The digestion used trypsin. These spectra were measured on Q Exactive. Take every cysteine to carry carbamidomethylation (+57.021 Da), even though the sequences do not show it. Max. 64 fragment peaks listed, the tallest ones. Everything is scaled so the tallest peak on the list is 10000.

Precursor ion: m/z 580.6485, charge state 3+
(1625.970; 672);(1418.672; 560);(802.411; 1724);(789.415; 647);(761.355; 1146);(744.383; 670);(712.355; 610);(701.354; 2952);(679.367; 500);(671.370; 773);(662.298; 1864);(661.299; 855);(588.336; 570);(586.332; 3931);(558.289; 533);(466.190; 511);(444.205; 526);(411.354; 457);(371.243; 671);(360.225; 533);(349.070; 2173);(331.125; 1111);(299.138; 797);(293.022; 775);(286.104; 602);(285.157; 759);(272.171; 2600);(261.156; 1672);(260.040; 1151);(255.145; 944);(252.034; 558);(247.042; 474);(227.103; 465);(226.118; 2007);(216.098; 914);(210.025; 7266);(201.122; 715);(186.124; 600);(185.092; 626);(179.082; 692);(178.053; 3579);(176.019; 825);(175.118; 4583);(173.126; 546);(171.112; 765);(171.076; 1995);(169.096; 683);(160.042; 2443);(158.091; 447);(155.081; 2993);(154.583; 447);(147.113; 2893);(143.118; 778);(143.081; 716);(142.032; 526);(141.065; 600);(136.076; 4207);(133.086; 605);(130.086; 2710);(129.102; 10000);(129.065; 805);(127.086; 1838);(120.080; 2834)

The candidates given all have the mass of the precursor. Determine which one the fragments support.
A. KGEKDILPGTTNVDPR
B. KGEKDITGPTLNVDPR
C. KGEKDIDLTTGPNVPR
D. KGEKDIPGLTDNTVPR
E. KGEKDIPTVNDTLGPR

D, KGEKDIPGLTDNTVPR.

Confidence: near certain, 99%
Interpreted peaks: 158.091 [y1-NH3], 169.096 [b2-NH3], 175.118 [y1], 186.124 [b2], 255.145 [y2-NH3], 272.171 [y2], 285.157 [y5-NH3²⁺], 331.125 [int. TDN], 371.243 [y3], 558.289 [b5], 586.332 [y5], 671.370 [b6], 701.354 [y6], 802.411 [y7]